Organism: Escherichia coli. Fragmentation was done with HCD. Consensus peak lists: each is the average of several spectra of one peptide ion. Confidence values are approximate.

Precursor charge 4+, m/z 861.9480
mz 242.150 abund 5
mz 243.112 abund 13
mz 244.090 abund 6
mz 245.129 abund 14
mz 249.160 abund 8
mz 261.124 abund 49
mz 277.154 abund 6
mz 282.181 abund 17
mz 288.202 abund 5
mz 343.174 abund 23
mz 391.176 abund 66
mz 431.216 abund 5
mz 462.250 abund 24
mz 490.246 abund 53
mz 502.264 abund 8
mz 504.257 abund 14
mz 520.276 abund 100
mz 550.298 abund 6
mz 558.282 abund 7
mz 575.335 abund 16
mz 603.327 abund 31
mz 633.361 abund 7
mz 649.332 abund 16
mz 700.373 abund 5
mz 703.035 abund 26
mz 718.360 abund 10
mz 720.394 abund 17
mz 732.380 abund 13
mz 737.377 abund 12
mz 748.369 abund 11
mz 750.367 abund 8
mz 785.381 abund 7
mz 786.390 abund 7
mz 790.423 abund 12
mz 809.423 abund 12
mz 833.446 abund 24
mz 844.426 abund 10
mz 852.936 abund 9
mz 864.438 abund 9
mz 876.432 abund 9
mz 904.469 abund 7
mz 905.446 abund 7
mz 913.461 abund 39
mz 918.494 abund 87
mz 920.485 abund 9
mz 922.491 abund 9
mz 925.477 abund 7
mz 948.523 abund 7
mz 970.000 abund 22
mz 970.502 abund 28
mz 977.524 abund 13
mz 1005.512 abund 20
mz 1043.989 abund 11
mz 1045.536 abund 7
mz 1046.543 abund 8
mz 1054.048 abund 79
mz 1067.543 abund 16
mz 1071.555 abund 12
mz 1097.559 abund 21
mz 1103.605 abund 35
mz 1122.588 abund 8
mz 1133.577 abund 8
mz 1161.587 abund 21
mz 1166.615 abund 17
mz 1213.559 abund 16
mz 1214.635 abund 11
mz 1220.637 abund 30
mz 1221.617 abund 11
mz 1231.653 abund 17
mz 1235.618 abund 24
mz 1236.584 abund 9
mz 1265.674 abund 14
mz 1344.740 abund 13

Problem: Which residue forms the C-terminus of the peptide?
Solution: Lysine, i.e. K.

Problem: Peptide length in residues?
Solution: 31 residues in total.

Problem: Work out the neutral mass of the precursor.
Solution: Subtract 1.00728 from the m/z and multiply the result by 4: 3443.763 Da.

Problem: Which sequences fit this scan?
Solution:
1) FGWVIPYLFGASPAIC[Carbamidomethyl]SSFLQGKPTSLPFEK [0.99]

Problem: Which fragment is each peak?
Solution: y4 (520.28), y5 (633.36), y6 (720.39), y8 (918.49), y10 (1103.61), y11 (1231.65), y12 (1344.74), y15(2+) (833.45), y16(2+) (913.46), y17(2+) (970.00), y18(2+) (1005.51), y19(2+) (1054.05), y19(3+) (703.04), y20(2+) (1097.56), y22(2+) (1161.59), b3 (391.18), b4 (490.25), b5 (603.33), b6 (700.37), y4-H2O (502.26), y11-NH3 (1214.64), y16-H2O(2+) (904.47), y19-NH3(2+) (1045.54), a4 (462.25), a5 (575.34), int LQ (242.15), int PF (245.13), int YL-CO (249.16), int PY (261.12), int YL (277.15), int PAI (282.18), int GWV (343.17), int PYLFGA (649.33), y17(2+) 13C (970.50)

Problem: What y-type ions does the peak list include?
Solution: y4, y5, y6, y8, y10, y11, y12, y15, y16, y17, y18, y19, y20 and y22.

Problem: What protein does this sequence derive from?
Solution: Glutamate--cysteine ligase (gshA, P0A6W9), residues 190 to 220.

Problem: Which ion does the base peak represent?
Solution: You are looking at y4 at m/z 520.276, which corresponds to the last 4 residues (PFEK), charge 1+.